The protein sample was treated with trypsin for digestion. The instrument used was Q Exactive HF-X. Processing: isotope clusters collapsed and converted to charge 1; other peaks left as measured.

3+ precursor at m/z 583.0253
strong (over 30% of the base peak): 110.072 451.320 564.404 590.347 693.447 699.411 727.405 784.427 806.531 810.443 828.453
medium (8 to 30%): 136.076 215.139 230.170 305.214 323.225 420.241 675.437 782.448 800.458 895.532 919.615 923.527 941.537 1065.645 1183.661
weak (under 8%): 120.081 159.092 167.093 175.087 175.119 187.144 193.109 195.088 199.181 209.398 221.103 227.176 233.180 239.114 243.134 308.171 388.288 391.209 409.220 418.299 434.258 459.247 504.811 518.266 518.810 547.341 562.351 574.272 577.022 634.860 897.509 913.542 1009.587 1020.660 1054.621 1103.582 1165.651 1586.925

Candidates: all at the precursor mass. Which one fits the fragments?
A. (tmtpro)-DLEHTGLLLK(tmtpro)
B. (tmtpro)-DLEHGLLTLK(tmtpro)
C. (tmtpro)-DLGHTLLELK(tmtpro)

C. Match counts for b and y ions: 4 for A, 4 for B and 13 for C.

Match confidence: 0.99
Fragment ions:
| m/z | ion |
|---|---|
| 110.072 | imm(H) |
| 167.093 | int GH-28 |
| 187.144 | int TL-28 |
| 195.088 | int GH |
| 199.181 | int LL-28 |
| 215.139 | int TL |
| 221.103 | int HT-18 |
| 227.176 | int LL |
| 239.114 | int HT |
| 243.134 | int LE |
| 305.214 | whole tag |
| 308.171 | int LGH |
| 409.220 | int LGHT |
| 420.241 | b1 |
| 451.320 | y1 |
| 518.810 | b7-18^2 |
| 562.351 | a3 |
| 564.404 | y2 |
| 577.022 | precursor-18^3 |
| 590.347 | b3 |
| 675.437 | y3-18 |
| 693.447 | y3 |
| 699.411 | a4 |
| 727.405 | b4 |
| 800.458 | a5 |
| 806.531 | y4 |
| 810.443 | b5-18 |
| 828.453 | b5 |
| 913.542 | a6 |
| 919.615 | y5 |
| 923.527 | b6-18 |
| 941.537 | b6 |
| 1020.660 | y6 |
| 1054.621 | b7 |
| 1165.651 | b8-18 |
| 1183.661 | b8 |